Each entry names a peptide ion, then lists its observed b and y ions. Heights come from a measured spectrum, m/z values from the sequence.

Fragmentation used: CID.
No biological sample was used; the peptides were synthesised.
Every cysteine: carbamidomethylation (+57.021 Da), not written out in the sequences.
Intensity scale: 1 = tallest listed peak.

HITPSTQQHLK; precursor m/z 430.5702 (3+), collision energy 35
126.079,0.01 (b2++)
147.113,0.22 (y1+)
176.603,0.01 (b3++)
199.132,0.09 (y3++)
225.129,0.05 (b4++)
251.150,0.69 (b2+)
260.197,0.43 (y2+)
263.161,0.04 (y4++)
268.645,0.05 (b5++)
319.169,0.07 (b6++)
327.190,0.14 (y5++)
352.198,0.61 (b3+)
377.714,0.37 (y6++)
397.256,0.31 (y3+)
421.230,0.34 (y7++)
447.227,0.07 (b8++)
449.251,0.05 (b4+)
469.756,0.46 (y8++)
515.757,1.00 (b9++)
520.280,0.94 (y9++)
525.314,0.76 (y4+)
536.283,0.41 (b5+)
572.299,0.67 (b10++)
576.822,0.21 (y10++)
637.330,0.18 (b6+)
653.373,0.44 (y5+)
754.421,0.21 (y6+)
765.389,0.05 (b7+)
841.453,0.05 (y7+)
893.448,0.17 (b8+)
938.505,0.05 (y8+)
1030.506,0.01 (b9+)
1039.553,0.01 (y9+)

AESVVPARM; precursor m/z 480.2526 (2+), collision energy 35
150.058,0.01 (y1+)
201.087,0.19 (b2+)
287.163,0.01 (y5++)
288.119,0.07 (b3+)
306.159,0.01 (y2+)
377.197,0.01 (y3+)
380.213,0.10 (y7++)
387.187,0.19 (b4+)
405.727,0.07 (b8++)
444.734,0.01 (y8++)
474.249,1.00 (y4+)
486.256,0.04 (b5+)
573.318,0.52 (y5+)
583.309,0.01 (b6+)
654.346,0.01 (b7+)
672.386,0.10 (y6+)
759.418,0.40 (y7+)
810.447,0.03 (b8+)
888.461,0.01 (y8+)

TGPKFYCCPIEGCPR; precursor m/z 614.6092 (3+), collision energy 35
175.119,0.01 (y1+)
216.605,0.01 (y3++)
245.116,0.03 (y4++)
256.129,0.03 (b3+)
266.150,0.01 (b5++)
272.172,0.09 (y2+)
309.637,0.02 (y5++)
366.179,0.02 (y6++)
384.224,0.09 (b4+)
414.705,0.96 (y7++)
427.697,0.07 (b7++)
432.202,0.05 (y3+)
489.224,0.88 (y4+)
494.721,0.25 (y8++)
507.712,0.77 (b8++)
531.293,0.08 (b5+)
556.239,0.30 (b9++)
574.736,0.11 (y9++)
618.266,0.08 (y5+)
656.268,0.05 (y10++)
677.302,1.00 (b11++)
694.356,0.12 (b6+)
705.813,0.05 (b12++)
729.802,0.04 (y11++)
731.350,0.13 (y6+)
785.828,0.22 (b13++)
828.403,0.88 (y7+)
834.354,0.04 (b14++)
842.376,0.07 (y13++)
854.387,0.25 (b7+)
988.434,0.04 (y8+)
1014.417,0.47 (b8+)
1111.470,0.01 (b9+)
1224.554,0.03 (b10+)

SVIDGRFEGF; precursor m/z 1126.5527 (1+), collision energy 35
352.150,0.01 (y3+)
415.219,0.01 (b4+)
472.240,0.01 (b5+)
499.219,0.01 (y4+)
628.341,0.08 (b6+)
655.320,0.01 (y5+)
712.341,1.00 (y6+)
775.410,0.03 (b7+)
827.368,0.04 (y7+)
904.452,0.33 (b8+)
940.452,0.01 (y8+)
961.474,0.10 (b9+)
1039.521,0.01 (y9+)

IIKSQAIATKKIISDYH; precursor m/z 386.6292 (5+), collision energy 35
156.077,0.08 (y1+)
178.139,0.01 (b3++)
217.587,0.01 (y3++)
221.655,0.01 (b4++)
227.175,0.09 (b2+)
261.103,0.04 (y4++)
285.684,0.02 (b5++)
317.645,0.04 (y5++)
319.140,0.29 (y2+)
321.203,0.04 (b6++)
335.191,0.02 (y8+++)
352.225,0.03 (b10+++)
355.270,0.02 (b3+)
368.873,0.08 (y9+++)
374.187,0.10 (y6++)
377.745,0.12 (b7++)
392.552,0.07 (y10+++)
394.924,0.01 (b11+++)
413.263,0.02 (b8++)
430.247,0.10 (y11+++)
432.618,0.06 (b12+++)
434.167,0.09 (y3+)
438.235,0.06 (y7++)
442.302,0.02 (b4+)
453.926,0.15 (y12+++)
463.787,0.05 (b9++)
496.612,0.03 (y13+++)
502.282,0.06 (y8++)
521.199,0.28 (y4+)
525.623,1.00 (y14+++)
537.666,0.05 (b15+++)
552.806,0.09 (y9++)
568.321,0.25 (y15+++)
570.361,0.02 (b5+)
588.325,0.36 (y10++)
591.882,0.03 (b11++)
592.021,0.03 (b16+++)
606.016,0.01 (y16+++)
634.283,0.03 (y5+)
641.398,0.05 (b6+)
644.867,0.09 (y11++)
648.424,0.02 (b12++)
680.385,0.08 (y12++)
704.966,0.01 (b13++)
744.414,0.01 (y13++)
747.367,0.01 (y6+)
748.482,0.01 (b14++)
754.482,0.01 (b7+)
787.930,0.01 (y14++)
825.519,0.01 (b8+)
875.462,0.01 (y7+)

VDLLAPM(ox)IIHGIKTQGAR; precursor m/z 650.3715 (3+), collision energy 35
215.103,0.02 (b2+)
216.122,0.01 (y4++)
246.156,0.01 (y2+)
266.646,0.01 (y5++)
303.178,0.01 (y3+)
328.187,0.11 (b3+)
330.693,0.01 (y6++)
387.235,0.01 (y7++)
415.746,0.01 (y8++)
431.236,0.01 (y4+)
441.271,0.04 (b4+)
484.275,0.05 (y9++)
512.308,0.10 (b5+)
532.284,0.02 (y5+)
560.315,0.02 (b10++)
588.826,0.01 (b11++)
597.359,0.01 (y11++)
645.368,0.01 (b12++)
660.379,0.01 (y6+)
670.877,0.01 (y12++)
709.415,0.01 (b13++)
719.403,1.00 (y13++)
754.922,0.41 (y14++)
756.396,0.01 (b7+)
759.939,0.01 (b14++)
773.463,0.01 (y7+)
811.464,0.35 (y15++)
823.969,0.01 (b15++)
830.484,0.01 (y8+)
852.479,0.01 (b16++)
868.006,0.12 (y16++)
869.480,0.03 (b8+)
887.998,0.01 (b17++)
925.519,0.06 (y17++)
967.543,0.01 (y9+)
982.564,0.01 (b9+)
1119.623,0.01 (b10+)
1193.711,0.01 (y11+)
1289.729,0.01 (b12+)
1437.799,0.01 (y13+)

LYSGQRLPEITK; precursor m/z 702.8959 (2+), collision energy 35
248.160,0.27 (y2+)
277.155,0.08 (b2+)
353.188,0.01 (b6++)
361.245,0.25 (y3+)
364.187,0.03 (b3+)
421.208,0.01 (b4+)
458.256,0.05 (b8++)
490.287,0.11 (y4+)
521.306,0.12 (y9++)
522.777,0.16 (b9++)
549.267,0.02 (b5+)
564.822,0.65 (y10++)
579.319,0.17 (b10++)
587.340,0.55 (y5+)
629.843,0.13 (b11++)
646.354,0.28 (y11++)
700.424,0.01 (y6+)
705.368,0.10 (b6+)
818.452,0.60 (b7+)
856.525,0.13 (y7+)
915.505,0.04 (b8+)
984.584,0.06 (y8+)
1041.605,0.11 (y9+)
1044.547,0.85 (b9+)
1128.637,0.44 (y10+)
1157.631,1.00 (b10+)
1258.679,0.40 (b11+)
1291.700,0.02 (y11+)